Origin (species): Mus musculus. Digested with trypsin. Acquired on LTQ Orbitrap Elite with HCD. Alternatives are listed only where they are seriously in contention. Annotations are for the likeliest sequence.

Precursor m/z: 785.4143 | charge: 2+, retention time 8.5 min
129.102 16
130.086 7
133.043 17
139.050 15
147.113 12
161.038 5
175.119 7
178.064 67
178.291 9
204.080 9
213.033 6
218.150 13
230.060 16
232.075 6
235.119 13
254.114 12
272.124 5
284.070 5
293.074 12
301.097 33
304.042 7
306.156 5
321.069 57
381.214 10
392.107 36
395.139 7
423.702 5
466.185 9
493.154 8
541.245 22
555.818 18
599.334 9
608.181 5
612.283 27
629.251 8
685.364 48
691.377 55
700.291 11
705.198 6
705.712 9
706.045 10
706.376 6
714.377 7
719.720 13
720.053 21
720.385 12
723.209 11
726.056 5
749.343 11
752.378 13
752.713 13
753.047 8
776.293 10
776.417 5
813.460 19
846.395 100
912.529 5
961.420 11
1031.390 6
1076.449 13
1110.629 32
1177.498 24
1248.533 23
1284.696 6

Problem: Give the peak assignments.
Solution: 175.119 -> y1 +R | 685.364 -> y6 | 813.460 -> y7 +K | 912.529 -> y8 +V | 1110.629 -> y10 +PT | 555.818 -> y10 2+ | 599.334 -> y11 2+ +S | 1284.696 -> y12 +S | 691.377 -> y13 2+ +P | 776.417 -> parent-H2O 2+

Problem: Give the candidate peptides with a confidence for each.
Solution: TSPSSPTVKPSPQTR [99%]

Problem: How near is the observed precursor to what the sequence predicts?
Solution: Compared with the calculated m/z (785.4152), the error amounts to -1.1 ppm.

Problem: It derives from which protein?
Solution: IQ domain-containing protein N (Iqcn, A0A1D5RMD1), residues 429 to 443.

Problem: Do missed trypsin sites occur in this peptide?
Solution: No missed cleavages.